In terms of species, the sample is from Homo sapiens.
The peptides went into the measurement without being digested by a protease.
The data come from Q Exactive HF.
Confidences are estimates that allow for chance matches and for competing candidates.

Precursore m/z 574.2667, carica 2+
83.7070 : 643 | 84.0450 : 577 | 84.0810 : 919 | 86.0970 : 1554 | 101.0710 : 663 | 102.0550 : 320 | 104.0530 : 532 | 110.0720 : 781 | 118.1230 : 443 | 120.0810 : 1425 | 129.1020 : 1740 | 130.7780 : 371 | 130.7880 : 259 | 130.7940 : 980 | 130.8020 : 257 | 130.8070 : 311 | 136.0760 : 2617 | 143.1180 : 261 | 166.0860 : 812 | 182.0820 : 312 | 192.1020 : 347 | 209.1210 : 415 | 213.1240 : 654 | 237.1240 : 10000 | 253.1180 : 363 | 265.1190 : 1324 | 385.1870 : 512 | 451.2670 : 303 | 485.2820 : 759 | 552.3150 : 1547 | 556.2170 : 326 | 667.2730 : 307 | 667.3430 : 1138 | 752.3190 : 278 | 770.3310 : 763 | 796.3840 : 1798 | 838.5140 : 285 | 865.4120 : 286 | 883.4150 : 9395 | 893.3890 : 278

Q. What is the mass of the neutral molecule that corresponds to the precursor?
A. 1146.519 Da; that is (m/z − 1.00728) times 2.

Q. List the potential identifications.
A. TYSEDTYRL
Estimated confidence: 99%

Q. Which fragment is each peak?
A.
m/z 84.0450: immonium E-H2O
m/z 86.0970: immonium L/I
m/z 102.0550: immonium E
m/z 136.0760: immonium Y
m/z 237.1240: a_2
m/z 265.1190: b_2
m/z 451.2670: y_3
m/z 552.3150: y_4
m/z 667.3430: y_5
m/z 796.3840: y_6
m/z 865.4120: y_7-H2O
m/z 883.4150: y_7

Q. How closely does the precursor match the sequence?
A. We calculate m/z 574.2669, so the error is -0.4 ppm.